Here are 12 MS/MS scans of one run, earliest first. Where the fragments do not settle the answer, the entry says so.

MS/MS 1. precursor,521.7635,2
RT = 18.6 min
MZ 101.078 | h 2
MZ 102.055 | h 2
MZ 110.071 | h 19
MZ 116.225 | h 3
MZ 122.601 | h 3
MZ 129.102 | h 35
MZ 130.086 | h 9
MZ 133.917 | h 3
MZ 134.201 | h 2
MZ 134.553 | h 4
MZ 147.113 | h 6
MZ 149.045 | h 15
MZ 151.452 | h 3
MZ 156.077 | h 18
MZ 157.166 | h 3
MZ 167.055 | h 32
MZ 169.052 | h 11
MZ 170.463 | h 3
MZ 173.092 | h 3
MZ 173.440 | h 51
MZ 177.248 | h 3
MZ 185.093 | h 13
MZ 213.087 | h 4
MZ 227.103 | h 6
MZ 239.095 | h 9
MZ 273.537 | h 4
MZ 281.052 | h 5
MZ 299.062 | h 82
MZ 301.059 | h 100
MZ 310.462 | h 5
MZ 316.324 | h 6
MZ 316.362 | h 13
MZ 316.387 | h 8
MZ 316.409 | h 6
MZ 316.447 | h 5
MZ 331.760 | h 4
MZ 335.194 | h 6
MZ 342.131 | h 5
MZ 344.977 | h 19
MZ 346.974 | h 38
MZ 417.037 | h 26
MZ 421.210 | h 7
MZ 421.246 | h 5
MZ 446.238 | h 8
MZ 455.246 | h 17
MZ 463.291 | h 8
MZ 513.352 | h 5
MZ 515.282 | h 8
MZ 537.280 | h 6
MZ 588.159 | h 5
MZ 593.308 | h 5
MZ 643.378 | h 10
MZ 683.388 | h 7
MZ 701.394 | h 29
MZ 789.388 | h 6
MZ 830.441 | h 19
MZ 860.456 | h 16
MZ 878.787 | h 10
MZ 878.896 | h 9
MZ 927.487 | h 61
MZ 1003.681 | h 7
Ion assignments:
* 102.06 = immonium E
* 110.07 = immonium H
* 129.10 = y1-H2O
* 130.09 = y1-NH3
* 147.11 = y1
* 185.09 = a2
* 213.09 = b2
* 335.19 = y3
* 342.13 = b3
* 455.25 = y8-H2O^2+
* 463.29 = y4
* 593.31 = internal-PETHK
* 683.39 = y6-H2O
* 701.39 = y6
* 830.44 = y7
* 927.49 = y8
Peptide candidates: {"DPETHKSTK": "probable"}
Mods: none
Formula: C43H71N13O17
Precursor mass error: +3.2 ppm
Intensity explained: 29%
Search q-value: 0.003
Protein match: FXYD domain-containing ion transport regulator 5 (FXYD5, Q96DB9)

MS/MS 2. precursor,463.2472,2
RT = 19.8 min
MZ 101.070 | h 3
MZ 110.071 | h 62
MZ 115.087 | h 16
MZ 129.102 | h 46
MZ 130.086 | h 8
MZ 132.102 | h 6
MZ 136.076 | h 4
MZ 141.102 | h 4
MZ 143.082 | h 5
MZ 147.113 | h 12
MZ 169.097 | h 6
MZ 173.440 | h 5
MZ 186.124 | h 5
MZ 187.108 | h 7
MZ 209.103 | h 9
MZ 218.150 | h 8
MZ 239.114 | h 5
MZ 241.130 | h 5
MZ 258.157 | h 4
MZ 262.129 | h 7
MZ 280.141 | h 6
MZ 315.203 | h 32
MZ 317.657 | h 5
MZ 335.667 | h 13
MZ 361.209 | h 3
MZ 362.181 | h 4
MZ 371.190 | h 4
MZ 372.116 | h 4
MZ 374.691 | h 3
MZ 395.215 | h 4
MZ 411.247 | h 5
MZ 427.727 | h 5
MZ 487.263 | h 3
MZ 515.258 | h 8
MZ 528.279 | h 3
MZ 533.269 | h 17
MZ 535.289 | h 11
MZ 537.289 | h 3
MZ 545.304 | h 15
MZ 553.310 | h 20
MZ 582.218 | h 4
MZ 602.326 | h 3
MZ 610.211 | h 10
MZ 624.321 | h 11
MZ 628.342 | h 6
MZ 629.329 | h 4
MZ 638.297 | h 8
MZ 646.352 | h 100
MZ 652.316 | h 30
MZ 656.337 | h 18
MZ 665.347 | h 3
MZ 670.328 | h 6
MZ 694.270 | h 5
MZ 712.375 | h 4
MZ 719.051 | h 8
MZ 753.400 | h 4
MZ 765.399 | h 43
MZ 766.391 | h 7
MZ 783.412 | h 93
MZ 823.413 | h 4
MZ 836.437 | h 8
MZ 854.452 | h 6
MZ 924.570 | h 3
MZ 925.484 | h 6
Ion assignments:
* 101.07 = immonium Q
* 110.07 = immonium H
* 115.09 = a2
* 132.10 = y1
* 143.08 = b2
* 209.10 = internal-AH
* 239.11 = internal-HT
* 258.16 = internal-TR
* 262.13 = b3-H2O
* 280.14 = b3
* 371.19 = y3-H2O
* 395.22 = internal-HTR
* 427.73 = y7^2+
* 515.26 = internal-TRQE
* 528.28 = y4-NH3
* 537.29 = b5
* 545.30 = y4
* 628.34 = y5-H2O
* 629.33 = y5-NH3
* 646.35 = y5
* 665.35 = b6
* 765.40 = y6-H2O
* 766.39 = y6-NH3
* 783.41 = y6
* 836.44 = y7-H2O
* 854.45 = y7
* 925.48 = parent
Peptide candidates: {"AAHTRQEL": "confident"}
Mods: none
Formula: C38H64N14O13
Precursor mass error: +2.3 ppm
Intensity explained: 56%
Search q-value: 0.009
Protein match: Tubby-related protein 3 (TULP3, O75386)

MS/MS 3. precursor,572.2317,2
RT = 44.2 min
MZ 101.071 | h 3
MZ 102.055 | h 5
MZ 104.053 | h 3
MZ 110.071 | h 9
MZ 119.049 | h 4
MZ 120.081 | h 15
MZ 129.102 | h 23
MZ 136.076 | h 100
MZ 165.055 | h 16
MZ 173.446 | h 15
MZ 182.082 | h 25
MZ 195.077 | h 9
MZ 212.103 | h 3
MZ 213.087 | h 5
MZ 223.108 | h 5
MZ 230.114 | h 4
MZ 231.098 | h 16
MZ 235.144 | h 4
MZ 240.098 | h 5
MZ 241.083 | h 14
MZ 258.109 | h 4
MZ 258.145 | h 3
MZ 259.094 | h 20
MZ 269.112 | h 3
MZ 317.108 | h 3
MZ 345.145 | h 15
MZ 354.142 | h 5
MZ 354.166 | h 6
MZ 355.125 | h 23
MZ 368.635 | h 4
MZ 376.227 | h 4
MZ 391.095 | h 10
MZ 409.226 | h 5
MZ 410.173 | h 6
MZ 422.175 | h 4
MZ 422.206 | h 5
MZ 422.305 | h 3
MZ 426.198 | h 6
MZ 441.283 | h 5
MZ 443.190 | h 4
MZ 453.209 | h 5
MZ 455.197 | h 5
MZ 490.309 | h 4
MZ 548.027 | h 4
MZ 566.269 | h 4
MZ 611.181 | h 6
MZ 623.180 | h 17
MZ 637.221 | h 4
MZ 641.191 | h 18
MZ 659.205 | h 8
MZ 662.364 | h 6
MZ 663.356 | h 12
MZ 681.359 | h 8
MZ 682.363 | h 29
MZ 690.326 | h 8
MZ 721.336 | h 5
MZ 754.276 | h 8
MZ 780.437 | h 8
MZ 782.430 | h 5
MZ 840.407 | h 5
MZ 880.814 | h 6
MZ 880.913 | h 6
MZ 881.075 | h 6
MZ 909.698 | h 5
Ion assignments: none made
Peptide candidates: no reliable match

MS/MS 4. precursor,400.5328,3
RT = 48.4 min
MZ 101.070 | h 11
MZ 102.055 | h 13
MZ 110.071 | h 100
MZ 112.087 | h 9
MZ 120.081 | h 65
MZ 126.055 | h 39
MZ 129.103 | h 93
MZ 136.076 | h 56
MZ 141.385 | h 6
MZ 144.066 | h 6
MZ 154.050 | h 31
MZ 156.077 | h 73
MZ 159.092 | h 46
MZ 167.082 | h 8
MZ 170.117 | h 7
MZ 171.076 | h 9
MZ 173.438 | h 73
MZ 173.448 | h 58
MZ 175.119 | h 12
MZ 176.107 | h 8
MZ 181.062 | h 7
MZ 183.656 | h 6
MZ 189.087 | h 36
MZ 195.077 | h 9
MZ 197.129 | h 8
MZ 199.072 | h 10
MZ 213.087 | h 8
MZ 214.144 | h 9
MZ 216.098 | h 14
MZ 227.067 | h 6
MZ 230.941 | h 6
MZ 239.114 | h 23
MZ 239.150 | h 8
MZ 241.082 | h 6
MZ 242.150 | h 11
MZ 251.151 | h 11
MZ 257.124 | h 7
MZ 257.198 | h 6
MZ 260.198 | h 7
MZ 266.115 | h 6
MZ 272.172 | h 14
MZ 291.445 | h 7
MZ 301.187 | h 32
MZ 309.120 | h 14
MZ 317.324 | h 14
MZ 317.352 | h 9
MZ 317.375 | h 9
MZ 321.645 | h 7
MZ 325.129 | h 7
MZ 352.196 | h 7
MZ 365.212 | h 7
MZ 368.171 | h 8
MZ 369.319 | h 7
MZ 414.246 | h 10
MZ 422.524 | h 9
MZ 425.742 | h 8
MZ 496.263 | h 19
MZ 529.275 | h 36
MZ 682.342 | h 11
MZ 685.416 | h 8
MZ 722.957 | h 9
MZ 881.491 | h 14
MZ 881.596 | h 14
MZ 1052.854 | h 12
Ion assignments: none made
Peptide candidates: not identified

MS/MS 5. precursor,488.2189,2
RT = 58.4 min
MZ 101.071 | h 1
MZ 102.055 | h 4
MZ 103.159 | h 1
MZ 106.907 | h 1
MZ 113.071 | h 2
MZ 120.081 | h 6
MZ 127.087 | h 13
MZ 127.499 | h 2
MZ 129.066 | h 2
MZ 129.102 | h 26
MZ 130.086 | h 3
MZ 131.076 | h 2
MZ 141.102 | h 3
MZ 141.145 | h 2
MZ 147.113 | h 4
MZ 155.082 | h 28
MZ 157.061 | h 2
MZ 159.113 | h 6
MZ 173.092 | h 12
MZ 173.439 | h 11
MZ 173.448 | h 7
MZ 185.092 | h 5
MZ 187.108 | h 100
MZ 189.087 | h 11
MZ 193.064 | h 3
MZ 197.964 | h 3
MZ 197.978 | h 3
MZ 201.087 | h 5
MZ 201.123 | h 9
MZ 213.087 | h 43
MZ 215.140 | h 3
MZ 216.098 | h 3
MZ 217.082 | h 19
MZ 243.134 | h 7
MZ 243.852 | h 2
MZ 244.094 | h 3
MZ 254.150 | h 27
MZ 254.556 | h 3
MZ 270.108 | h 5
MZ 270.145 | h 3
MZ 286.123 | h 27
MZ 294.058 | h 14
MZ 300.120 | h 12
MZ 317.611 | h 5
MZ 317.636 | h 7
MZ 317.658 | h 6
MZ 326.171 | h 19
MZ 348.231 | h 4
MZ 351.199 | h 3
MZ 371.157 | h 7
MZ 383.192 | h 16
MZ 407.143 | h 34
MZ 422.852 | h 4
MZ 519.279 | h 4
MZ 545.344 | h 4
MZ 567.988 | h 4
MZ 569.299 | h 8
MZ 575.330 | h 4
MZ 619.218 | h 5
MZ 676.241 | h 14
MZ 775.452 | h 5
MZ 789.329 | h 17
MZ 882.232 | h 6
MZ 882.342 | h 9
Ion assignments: none made
Peptide candidates: no peptide assigned

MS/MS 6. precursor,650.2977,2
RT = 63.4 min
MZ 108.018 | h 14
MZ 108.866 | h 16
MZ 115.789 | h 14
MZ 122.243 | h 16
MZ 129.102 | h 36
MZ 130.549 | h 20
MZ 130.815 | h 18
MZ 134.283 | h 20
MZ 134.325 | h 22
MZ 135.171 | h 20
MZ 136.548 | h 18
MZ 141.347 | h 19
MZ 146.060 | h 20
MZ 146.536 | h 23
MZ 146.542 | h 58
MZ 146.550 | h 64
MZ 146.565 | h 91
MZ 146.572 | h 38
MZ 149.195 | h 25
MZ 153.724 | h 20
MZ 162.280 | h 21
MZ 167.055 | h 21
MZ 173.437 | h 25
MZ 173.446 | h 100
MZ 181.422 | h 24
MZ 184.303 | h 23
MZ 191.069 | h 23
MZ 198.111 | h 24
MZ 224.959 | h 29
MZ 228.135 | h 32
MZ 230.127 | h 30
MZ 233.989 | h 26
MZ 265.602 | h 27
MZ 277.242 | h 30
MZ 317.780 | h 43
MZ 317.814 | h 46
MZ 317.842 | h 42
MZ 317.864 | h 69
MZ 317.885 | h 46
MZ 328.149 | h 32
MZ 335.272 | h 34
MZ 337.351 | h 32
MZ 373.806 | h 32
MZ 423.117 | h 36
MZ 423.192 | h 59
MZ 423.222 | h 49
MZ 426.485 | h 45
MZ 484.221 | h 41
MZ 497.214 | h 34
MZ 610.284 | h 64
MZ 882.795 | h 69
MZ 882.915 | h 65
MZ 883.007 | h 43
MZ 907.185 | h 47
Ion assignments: none made
Peptide candidates: no peptide assigned

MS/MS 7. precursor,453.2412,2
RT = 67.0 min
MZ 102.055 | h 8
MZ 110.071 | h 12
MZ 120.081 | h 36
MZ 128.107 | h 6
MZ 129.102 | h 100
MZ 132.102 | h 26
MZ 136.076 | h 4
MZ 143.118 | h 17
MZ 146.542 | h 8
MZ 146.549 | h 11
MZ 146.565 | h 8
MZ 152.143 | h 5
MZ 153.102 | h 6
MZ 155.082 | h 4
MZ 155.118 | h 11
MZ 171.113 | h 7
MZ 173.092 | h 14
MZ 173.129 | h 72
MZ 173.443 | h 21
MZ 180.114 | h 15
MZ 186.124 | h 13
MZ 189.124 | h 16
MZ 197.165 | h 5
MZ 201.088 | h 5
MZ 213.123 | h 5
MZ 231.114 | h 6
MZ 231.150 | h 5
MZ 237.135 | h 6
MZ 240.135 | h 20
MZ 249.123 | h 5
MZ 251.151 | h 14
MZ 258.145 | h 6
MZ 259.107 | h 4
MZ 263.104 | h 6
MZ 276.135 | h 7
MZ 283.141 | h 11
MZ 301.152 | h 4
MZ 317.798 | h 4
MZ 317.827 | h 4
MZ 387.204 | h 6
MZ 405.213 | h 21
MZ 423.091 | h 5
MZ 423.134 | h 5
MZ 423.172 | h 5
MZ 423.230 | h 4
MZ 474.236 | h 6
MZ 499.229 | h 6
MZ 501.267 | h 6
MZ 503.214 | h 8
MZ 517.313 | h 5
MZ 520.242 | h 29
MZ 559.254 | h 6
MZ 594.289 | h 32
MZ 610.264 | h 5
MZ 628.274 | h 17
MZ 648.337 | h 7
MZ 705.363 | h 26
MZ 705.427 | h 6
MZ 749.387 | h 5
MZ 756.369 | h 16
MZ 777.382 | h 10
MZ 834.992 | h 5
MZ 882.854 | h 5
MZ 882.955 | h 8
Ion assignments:
* 102.06 = immonium E
* 120.08 = immonium F
* 132.10 = y1
* 171.11 = y2-H2O
* 189.12 = y2
* 240.14 = b2-H2O
* 258.15 = b2
* 387.20 = b3-H2O
* 405.21 = b3
* 501.27 = y5
* 648.34 = y6
* 756.37 = b7-H2O
* 777.38 = y7
Peptide candidates: {"KEFQSPGL": "likely", "KEFPEKQ": "unlikely"}
Another sequence also explains some of the peaks.

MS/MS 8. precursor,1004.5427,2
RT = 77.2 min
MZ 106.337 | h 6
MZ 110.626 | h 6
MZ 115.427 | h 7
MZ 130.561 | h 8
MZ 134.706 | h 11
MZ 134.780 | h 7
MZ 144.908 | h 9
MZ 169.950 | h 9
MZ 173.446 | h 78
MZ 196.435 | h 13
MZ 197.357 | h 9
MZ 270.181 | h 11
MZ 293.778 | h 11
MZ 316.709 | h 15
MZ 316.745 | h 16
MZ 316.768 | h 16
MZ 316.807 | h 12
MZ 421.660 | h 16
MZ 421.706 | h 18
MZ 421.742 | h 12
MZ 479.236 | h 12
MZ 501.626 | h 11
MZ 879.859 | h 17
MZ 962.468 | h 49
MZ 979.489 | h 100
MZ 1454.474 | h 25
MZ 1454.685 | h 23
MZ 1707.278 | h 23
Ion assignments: none made
Peptide candidates: no peptide assigned

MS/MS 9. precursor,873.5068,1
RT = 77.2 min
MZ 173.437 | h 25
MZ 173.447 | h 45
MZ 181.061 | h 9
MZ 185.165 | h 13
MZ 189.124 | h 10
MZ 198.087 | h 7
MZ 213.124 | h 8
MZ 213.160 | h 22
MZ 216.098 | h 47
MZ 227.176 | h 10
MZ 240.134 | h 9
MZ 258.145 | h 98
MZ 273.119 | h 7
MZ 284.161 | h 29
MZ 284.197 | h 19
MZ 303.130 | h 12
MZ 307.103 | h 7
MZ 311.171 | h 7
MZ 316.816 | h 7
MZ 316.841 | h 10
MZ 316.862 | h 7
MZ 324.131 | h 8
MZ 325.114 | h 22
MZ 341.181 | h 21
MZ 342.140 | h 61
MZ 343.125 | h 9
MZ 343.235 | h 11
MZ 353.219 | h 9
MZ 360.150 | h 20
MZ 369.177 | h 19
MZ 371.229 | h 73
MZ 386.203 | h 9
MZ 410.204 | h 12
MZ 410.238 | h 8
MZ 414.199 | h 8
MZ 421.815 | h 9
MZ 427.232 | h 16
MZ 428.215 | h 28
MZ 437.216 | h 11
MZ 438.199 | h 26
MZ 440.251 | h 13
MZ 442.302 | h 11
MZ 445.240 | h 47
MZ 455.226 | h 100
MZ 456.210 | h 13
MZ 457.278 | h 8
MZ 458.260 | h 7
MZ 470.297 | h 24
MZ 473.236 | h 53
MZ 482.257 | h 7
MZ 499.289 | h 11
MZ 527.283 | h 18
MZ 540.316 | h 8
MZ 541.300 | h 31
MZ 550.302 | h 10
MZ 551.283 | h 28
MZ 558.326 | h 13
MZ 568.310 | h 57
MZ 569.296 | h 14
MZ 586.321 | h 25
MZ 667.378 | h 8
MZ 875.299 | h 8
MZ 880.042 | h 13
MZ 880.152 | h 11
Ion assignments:
* 189.12 = y2
* 216.10 = b2
* 240.13 = internal-SGL-H2O
* 258.15 = internal-SGL
* 273.12 = internal-QSG
* 284.20 = internal-GLL
* 303.13 = b3
* 342.14 = b4-H2O
* 343.13 = b4-NH3
* 360.15 = b4
* 371.23 = internal-SGLL
* 386.20 = internal-QSGL
* 445.24 = a5
* 455.23 = b5-H2O
* 456.21 = b5-NH3
* 473.24 = b5
* 558.33 = a6
* 568.31 = b6-H2O
* 569.30 = b6-NH3
* 586.32 = b6
* 667.38 = b7-H2O
Peptide candidates: {"SQSGLLVGI": "probable"}
Mods: none
Formula: C38H68N10O13
Precursor mass error: +3.2 ppm
Intensity explained: 53%
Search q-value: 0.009
Protein match: Major facilitator superfamily domain-containing protein 6 (MFSD6, Q6ZSS7)

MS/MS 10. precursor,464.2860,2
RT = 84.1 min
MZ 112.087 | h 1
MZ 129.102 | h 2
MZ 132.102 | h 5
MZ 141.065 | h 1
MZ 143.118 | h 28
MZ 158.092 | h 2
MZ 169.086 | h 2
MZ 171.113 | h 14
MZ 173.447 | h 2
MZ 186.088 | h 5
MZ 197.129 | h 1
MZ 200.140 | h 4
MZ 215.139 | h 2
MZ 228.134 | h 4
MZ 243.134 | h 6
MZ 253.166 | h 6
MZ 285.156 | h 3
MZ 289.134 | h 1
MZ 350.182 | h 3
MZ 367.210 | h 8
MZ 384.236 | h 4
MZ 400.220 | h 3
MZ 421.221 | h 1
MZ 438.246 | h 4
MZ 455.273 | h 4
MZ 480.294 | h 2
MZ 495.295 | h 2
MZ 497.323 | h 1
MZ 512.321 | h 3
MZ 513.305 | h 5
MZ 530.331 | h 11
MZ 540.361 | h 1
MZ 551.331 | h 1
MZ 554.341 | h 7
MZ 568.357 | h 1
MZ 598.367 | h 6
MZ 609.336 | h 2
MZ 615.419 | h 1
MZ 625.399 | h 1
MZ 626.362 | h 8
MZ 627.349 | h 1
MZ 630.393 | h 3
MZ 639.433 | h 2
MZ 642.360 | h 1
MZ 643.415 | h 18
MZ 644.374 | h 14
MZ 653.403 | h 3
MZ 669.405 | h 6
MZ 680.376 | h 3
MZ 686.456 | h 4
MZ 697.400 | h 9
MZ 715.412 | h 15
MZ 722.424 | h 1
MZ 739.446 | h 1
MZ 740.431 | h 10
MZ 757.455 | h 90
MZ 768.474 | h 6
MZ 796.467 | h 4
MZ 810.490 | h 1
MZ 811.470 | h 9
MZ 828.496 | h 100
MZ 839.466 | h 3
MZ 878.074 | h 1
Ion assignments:
* 112.09 = immonium R-NH3
* 132.10 = y1
* 143.12 = a2
* 158.09 = internal-AN-CO
* 171.11 = b2
* 186.09 = internal-AN
* 200.14 = internal-NL-CO
* 228.13 = internal-NL
* 243.13 = y2-H2O
* 285.16 = b3
* 384.24 = internal-NLR
* 455.27 = internal-ANLR
* 497.32 = internal-NLRL
* 512.32 = y4-H2O
* 513.31 = y4-NH3
* 530.33 = y4
* 554.34 = b5
* 625.40 = y5-H2O
* 643.42 = y5
* 739.45 = y6-H2O
* 740.43 = y6-NH3
* 757.46 = y6
* 768.47 = a7
* 796.47 = b7
* 810.49 = y7-H2O
* 811.47 = y7-NH3
* 828.50 = y7
Peptide candidates: {"VANLRLEL": "probable"}
Mods: none
Formula: C41H74N12O12
Precursor mass error: +2.7 ppm
Intensity explained: 74%
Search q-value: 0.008
Protein match: Periplakin (PPL, O60437)

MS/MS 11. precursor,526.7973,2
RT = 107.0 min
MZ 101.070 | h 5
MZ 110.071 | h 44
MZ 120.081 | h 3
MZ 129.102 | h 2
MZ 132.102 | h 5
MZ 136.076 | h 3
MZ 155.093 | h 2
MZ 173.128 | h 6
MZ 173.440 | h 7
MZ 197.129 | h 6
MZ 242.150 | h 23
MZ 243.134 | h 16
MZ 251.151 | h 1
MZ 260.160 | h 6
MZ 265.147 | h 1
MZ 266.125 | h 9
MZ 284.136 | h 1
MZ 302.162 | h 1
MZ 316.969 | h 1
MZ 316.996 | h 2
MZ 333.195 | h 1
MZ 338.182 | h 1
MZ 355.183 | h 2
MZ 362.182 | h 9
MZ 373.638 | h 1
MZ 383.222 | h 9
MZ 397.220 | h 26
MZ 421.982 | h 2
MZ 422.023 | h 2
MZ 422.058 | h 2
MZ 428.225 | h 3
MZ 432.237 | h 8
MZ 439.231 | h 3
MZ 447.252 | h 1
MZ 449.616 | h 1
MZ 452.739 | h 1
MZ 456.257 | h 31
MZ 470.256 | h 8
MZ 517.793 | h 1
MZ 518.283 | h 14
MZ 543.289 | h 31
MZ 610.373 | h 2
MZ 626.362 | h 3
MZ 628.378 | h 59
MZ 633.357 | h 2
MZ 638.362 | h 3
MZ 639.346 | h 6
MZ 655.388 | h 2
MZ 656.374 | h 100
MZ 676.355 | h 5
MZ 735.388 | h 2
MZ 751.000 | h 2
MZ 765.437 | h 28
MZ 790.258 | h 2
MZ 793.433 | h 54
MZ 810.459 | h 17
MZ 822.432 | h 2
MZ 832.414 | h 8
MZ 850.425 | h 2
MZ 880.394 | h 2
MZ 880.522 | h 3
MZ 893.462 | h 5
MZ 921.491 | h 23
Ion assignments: none made
Peptide candidates: unknown
A peptide near this m/z would explain some peaks: RAIDSIHQL (2+), giving y1 132.10, y2 260.16, y3 397.22, b4 456.26, b5 543.29, b6 656.37, b7 793.43, b8 921.49

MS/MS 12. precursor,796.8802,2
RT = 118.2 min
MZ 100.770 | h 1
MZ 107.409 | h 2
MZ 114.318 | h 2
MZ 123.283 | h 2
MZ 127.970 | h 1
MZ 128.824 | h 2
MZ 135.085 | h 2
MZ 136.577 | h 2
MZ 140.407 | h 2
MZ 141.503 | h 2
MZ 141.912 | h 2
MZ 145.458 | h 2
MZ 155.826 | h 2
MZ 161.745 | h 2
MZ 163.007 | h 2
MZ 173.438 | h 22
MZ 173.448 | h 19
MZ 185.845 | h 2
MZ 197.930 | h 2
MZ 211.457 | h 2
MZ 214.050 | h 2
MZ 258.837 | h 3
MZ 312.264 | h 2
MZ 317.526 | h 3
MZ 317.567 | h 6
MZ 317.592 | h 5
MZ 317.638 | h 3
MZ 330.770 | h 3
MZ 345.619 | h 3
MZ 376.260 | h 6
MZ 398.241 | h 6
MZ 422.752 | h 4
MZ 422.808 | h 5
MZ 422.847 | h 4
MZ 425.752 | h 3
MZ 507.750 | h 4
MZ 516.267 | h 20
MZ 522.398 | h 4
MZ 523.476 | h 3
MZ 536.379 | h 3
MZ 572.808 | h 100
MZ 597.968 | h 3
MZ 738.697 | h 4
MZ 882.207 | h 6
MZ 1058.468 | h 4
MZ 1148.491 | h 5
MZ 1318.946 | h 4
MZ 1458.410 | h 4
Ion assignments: none made
Peptide candidates: no confident match

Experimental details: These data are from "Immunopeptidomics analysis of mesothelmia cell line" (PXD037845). The sample originates from Homo sapiens. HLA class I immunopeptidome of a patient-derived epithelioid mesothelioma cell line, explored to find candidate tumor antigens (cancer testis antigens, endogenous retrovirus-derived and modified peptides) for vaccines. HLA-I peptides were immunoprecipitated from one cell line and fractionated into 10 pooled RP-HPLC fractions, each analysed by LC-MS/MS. The workflow contained no protease digestion step. Mass spectrometer used: Orbitrap Fusion.